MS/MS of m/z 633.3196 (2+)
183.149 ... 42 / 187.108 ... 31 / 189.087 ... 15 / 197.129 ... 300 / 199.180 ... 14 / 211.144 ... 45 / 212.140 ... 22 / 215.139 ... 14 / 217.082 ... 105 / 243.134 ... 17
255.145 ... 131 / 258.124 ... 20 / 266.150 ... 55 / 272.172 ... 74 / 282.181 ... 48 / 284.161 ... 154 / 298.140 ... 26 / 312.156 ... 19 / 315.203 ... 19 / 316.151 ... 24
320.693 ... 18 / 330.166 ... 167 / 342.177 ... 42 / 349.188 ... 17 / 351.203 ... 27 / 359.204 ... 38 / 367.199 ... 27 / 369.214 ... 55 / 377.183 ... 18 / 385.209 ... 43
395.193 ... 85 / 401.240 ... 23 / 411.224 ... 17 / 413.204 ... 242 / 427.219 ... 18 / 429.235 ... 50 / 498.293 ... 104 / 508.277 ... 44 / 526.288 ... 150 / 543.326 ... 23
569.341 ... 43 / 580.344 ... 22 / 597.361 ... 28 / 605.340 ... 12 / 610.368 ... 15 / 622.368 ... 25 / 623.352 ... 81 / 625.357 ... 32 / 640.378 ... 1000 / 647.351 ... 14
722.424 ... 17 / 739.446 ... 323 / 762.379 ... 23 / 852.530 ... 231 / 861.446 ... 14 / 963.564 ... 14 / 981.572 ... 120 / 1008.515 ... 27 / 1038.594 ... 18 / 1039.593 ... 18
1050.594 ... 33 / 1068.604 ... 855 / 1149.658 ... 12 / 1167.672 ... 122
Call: AWFVDFEPVR
Est. probability: 0.80
Could also be: AWFVDFEVPR (prob. 0.10)
Peak annotations (first sequence): 1008.515 is y(8); 762.379 is y(6); 258.124 is b(2); 647.351 is y(5); 861.446 is y(7)

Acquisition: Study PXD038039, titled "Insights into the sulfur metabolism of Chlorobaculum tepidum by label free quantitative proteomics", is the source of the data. In terms of species, the sample is from Chlorobaculum tepidum TLS. Sample details: material: whole cell lysate; time: 40 hours post incubation. Protease: trypsin. Peptide fragmentation: HCD.